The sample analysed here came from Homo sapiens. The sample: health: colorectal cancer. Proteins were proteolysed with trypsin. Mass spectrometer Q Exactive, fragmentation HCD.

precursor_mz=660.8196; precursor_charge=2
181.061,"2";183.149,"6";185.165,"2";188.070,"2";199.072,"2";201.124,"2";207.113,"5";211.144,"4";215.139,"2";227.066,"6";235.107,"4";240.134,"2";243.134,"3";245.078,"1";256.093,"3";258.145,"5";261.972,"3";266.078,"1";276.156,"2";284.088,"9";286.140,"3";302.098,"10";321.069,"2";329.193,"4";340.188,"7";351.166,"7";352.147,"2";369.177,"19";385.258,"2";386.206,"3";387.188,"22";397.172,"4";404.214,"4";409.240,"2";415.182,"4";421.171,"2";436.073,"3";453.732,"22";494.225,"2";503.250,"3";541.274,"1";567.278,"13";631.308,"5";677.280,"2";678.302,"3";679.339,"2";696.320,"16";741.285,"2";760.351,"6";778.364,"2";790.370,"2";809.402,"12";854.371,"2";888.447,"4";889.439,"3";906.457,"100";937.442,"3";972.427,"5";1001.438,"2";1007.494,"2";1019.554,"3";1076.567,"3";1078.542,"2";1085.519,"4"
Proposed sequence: EN(deam)GLPLEYQEK
P(correct): 0.95
Other contenders: none in contention
Elemental formula: C58H89N13O22
Calculated monoisotopic mass: 1319.6245 Da
Precursor error: +0.1 ppm
Intensity explained: 74%
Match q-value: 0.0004
Organism: Homo sapiens
Observed mass: 1319.625 Da
Stretches of unproven order: E1-N2, E10-K11
Peak assignments:
LP-CO internal: 183.149
LP internal: 211.144
LE-CO internal: 215.139
b2-H2O: 227.066
LE internal: 243.134
b2: 245.078
y2-H2O: 258.145
y2: 276.156
b3-H2O: 284.088
N(deam)GL internal: 286.140
b3: 302.098
PLE internal: 340.188
y3-H2O: 386.206
y3-NH3: 387.188
b4-H2O: 397.172
y3: 404.214
b4: 415.182
EYQ internal: 421.171
y7²⁺: 453.732
b5-H2O: 494.225
PLEY internal: 503.250
y4: 567.278
PLEYQ internal: 631.308
y5: 696.320
PLEYQE internal: 760.351
y6: 809.402
y7-H2O: 888.447
y7-NH3: 889.439
y7: 906.457
y9: 1076.567